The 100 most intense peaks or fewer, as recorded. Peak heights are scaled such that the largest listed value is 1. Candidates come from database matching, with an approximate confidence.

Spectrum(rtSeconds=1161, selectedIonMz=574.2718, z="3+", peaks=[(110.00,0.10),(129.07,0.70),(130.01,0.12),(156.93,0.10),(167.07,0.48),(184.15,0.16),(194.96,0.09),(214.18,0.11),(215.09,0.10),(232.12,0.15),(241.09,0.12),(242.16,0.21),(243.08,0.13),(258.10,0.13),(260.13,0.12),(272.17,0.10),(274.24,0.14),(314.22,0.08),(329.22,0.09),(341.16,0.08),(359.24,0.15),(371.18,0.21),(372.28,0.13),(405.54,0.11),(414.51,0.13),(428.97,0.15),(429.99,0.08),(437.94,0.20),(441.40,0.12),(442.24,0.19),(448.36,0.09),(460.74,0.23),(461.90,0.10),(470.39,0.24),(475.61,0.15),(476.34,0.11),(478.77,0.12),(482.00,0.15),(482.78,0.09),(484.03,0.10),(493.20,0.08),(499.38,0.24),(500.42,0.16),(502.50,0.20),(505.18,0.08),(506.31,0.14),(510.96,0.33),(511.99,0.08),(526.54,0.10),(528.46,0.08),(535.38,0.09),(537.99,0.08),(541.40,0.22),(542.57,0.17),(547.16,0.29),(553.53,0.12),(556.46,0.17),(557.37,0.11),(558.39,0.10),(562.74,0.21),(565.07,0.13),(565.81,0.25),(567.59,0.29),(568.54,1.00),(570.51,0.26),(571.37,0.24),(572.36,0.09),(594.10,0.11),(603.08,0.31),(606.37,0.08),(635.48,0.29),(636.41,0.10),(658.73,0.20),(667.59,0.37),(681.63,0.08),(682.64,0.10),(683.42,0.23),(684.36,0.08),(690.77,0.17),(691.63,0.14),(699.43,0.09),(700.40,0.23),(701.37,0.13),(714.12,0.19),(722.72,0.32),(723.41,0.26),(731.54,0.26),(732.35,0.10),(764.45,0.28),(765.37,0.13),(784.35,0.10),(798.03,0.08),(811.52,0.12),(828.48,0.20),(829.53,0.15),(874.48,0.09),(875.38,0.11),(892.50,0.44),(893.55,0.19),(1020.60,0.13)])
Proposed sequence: QMQEALKQEEM(+15.99)SPR [almost certain, 99%]
PTMs: oxidation on M11
Molecular formula: C69H117N21O26S2
Calculated monoisotopic mass: 1719.7920 Da
Precursor error: +0.9 ppm
Matched intensity: 30%
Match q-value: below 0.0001
Species: Toxoplasma gondii
Observed mass: 1719.794 Da
Order taken from the database: Q1-M2, P13-R14
Fragment ions: 242.16: b2-18 | 260.13: b2 | 272.17: y2 | 359.24: y3 | 506.31: y4 | 510.96: y8(2+) | 567.59: y9(2+) | 568.54: precursor-18(3+) | 603.08: y10(2+) | 635.48: y5 | 636.41: y5 isotope | 667.59: y11(2+) | 683.42: b6-18 | 684.36: b6-18 isotope | 731.54: y12(2+) | 764.45: y6 | 765.37: y6 isotope | 892.50: y7 | 893.55: y7 isotope | 1020.60: y8

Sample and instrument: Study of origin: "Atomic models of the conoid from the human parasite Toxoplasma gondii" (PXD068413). The specimen is from Toxoplasma gondii. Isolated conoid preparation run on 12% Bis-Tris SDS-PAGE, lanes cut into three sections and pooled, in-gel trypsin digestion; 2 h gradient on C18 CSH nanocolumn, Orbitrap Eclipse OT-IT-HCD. The enzyme used for digestion was trypsin. For these measurements the instrument was Orbitrap Eclipse. Low-resolution MS/MS; allow 0.5 m/z on fragment masses.